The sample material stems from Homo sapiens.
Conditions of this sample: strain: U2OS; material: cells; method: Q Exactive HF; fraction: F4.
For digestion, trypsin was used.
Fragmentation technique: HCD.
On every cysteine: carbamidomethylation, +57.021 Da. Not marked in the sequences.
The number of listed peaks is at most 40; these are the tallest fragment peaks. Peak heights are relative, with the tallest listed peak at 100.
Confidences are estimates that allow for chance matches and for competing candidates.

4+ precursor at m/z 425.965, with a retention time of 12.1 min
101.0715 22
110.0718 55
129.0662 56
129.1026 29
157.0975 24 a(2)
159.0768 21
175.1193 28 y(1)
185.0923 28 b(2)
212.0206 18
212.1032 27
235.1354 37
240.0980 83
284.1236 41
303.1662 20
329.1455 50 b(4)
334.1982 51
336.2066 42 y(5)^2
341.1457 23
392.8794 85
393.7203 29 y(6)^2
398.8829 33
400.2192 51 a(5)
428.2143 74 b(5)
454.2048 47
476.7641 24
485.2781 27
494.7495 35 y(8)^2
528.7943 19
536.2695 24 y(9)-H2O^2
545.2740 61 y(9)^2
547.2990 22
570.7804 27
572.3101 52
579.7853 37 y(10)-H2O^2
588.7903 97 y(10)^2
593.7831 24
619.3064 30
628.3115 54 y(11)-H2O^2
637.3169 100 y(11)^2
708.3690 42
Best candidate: PSSGVPSTSDDSRRPR
Estimated confidence: 99%
Mods: none
Monoisotopic mass: 1699.8238 Da
Intensity explained: 44%
Bonds covered: 9 of 15
Organism: Homo sapiens
Measured neutral mass: 1699.831 Da